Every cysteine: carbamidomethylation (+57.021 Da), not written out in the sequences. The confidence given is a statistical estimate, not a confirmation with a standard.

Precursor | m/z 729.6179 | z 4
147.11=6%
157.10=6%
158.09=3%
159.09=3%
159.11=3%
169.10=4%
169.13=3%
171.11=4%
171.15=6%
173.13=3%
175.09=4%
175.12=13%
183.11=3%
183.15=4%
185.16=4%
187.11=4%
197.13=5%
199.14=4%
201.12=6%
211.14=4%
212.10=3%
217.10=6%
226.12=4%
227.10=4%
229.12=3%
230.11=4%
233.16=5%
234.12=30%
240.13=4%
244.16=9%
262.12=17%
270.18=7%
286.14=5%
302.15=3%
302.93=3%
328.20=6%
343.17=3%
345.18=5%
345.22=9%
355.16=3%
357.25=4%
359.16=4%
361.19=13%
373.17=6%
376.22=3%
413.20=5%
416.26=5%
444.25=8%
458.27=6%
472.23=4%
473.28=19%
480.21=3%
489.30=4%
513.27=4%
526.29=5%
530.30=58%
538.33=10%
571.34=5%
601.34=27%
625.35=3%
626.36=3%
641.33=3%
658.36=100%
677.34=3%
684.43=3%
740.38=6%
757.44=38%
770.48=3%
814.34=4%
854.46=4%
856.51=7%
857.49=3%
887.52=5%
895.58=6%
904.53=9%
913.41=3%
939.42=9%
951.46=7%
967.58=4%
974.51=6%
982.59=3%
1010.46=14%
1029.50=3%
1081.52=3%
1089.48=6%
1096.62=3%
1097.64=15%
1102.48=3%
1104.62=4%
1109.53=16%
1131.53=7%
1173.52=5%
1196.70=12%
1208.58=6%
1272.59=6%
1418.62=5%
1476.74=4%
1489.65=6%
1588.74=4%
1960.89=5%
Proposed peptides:
- VSDGISTQYPVVDHEFDAVVVGAGGAGLR [0.99]
Modified residues: none
Molecular formula: C128H199N35O43
Calculated mass: 2914.4461 Da
Mass error: -1.2 ppm
Share of listed intensity explained: 49%
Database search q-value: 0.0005
Measured neutral mass: 2914.442 Da
Residues the ladder does not order: V1-S2, D3-G4, I5-A18, G27-L28
Labelled peaks: 157.10 is internal-VG | 158.09 is y1-NH3 | 159.11 is a2 | 169.10 is b2-H2O | 169.13 is internal-PV-CO | 171.11 is internal-GI | 171.15 is internal-VV-CO | 173.13 is internal-IS-CO | 175.12 is y1 | 183.11 is internal-IS-H2O | 187.11 is b2 | 197.13 is internal-PV | 199.14 is internal-VV | 201.12 is internal-IS | 212.10 is internal-TQ-H2O | 230.11 is internal-TQ | 286.14 is internal-DGI | 328.20 is y3-NH3 | 345.22 is y3 | 359.16 is b4 | 373.17 is internal-SDGI | 416.26 is y4 | 473.28 is y5 | 480.21 is internal-STQY | 513.27 is y6-NH3 | 530.30 is y6 | 601.34 is y7 | 641.33 is y8-NH3 | 658.36 is y8 | 757.44 is y9 | 856.51 is y10 | 974.51 is y20-NH3²⁺ | 1960.89 is b18

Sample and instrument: Source species: Cricetulus griseus. Sample details: strain: CHO cells; material: cells; extract: membrane fraction. Protease for the digest: trypsin. Mass spectrometer: Q Exactive HF. Fragments with a clear isotope pattern were recalculated as singly charged ions.